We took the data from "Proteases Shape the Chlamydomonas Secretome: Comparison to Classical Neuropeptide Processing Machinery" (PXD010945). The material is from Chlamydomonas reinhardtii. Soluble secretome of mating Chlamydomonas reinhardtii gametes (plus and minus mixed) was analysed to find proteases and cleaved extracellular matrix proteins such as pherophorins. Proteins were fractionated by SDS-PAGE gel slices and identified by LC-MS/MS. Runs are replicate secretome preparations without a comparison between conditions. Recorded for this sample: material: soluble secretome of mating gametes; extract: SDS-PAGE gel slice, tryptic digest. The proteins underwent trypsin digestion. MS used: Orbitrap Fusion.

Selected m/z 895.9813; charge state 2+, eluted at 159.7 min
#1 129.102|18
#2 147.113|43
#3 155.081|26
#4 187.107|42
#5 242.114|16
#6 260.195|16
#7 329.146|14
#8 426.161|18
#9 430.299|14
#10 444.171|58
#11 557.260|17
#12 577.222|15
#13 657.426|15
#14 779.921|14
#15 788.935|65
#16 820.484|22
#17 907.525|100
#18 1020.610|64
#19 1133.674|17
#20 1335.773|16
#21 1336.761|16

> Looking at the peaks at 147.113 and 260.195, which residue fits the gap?
Between the peaks lies a gap of 113.082, matching leucine or isoleucine (L/I), for which the residue mass is 113.084.

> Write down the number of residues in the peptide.
Number of residues: 17.

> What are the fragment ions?
y1 147.11
y2 260.20
y4 430.30
y6 657.43
y7 820.48
y8 907.53
y9 1020.61
y10 1133.67
y12 1335.77
y15++ 788.94
y1-H2O 129.10
y15-H2O++ 779.92
a2 187.11
internal PG 155.08
internal PGS 242.11
internal PGSS 329.15
internal PGSSD 444.17

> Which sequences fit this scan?
1. DVPGSSDLLSYLNGLLK (prob. 0.99)